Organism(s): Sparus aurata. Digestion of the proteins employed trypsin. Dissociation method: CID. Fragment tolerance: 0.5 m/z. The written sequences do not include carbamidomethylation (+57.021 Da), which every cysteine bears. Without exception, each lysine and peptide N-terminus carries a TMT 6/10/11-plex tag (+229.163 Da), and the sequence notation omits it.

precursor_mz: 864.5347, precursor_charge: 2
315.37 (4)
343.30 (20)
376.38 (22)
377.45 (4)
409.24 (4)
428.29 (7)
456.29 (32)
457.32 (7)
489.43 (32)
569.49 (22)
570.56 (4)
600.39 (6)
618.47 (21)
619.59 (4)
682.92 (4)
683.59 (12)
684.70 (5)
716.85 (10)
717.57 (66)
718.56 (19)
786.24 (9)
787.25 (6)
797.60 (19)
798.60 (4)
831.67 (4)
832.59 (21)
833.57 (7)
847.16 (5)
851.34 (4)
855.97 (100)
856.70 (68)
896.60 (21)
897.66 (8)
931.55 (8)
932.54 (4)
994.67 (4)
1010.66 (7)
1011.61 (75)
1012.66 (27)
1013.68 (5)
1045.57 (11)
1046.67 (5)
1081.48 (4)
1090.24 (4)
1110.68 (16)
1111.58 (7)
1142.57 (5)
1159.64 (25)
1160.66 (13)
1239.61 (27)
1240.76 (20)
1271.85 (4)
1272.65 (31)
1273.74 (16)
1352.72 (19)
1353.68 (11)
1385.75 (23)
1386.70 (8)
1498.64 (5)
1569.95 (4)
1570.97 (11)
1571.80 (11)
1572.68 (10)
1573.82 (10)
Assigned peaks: y1 +K at 376.38, y2 +L at 489.43, y3 +E at 618.47, y4 +V at 717.57, y5 +D at 832.59, y6 +V at 931.55, y7 +N at 1045.57, y8 +N at 1159.64, y9 +L at 1272.65, y10 +I at 1385.75, b1 +L at 343.30, b2 +I at 456.29, b3 +L at 569.49, b4 +N at 683.59, b5 +N at 797.60, b6 +V at 896.60, b7 +D at 1011.61, b8 +V at 1110.68, b9 +E at 1239.61, b10 +L at 1352.72, y3-H2O at 600.39, y8-NH3 at 1142.57, b7-NH3 at 994.67, a1 at 315.37, a2 at 428.29, p-H2O(2+) at 855.97, y1 13C at 377.45, b2 13C at 457.32, b3 13C at 570.56, y3 13C at 619.59, b4 13C at 684.70, y4 13C at 718.56, b5 13C at 798.60, y5 13C at 833.57, b6 13C at 897.66, y6 13C at 932.54, b7 13C at 1012.66, y7 13C at 1046.67, b8 13C at 1111.58, y8 13C at 1160.66, b9 13C at 1240.76, y9 13C at 1273.74, b10 13C at 1353.68, y10 13C at 1386.70
Candidates, best first: {"LILNNVDVELK": "99%"}
PTMs: only the fixed ones
Bonds covered: 10 of 10
Residues whose order the peaks leave open: none